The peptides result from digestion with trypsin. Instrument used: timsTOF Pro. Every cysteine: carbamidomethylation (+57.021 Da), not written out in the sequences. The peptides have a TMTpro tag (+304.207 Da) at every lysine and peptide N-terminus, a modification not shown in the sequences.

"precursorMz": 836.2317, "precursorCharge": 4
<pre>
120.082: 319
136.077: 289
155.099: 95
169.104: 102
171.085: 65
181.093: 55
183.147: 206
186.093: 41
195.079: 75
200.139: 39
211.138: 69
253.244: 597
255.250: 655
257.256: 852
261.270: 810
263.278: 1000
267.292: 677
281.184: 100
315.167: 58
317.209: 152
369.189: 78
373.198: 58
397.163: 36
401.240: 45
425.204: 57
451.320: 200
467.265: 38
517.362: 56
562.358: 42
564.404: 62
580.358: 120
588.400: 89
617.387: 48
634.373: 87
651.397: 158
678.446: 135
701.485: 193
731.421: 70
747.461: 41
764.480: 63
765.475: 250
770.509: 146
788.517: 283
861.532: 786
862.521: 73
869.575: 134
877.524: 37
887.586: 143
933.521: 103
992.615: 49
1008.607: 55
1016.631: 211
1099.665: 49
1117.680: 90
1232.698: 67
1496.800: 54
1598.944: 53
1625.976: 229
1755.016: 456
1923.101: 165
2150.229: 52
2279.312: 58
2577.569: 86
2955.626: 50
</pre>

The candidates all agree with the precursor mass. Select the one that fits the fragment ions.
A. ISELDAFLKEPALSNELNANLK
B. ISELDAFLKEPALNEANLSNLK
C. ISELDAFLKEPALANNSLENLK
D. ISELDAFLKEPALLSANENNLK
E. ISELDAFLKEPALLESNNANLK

B - ISELDAFLKEPALNEANLSNLK. b and y ion matches: 9 for A, 13 for B, 9 for C, 9 for D and 9 for E.

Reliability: almost certain
What each peak is: {"y5-NH3": 861.53, "b10": 1755.02, "imm(F)": 120.08, "y4": 765.48, "b9": 1625.98, "y1": 451.32, "b12": 1923.10, "y3": 678.45, "b6": 933.52, "b3": 634.37, "b17^2": 1232.70, "y2": 564.40, "internal NLS": 315.17, "b14": 2150.23, "y6": 992.62, "b4": 747.46}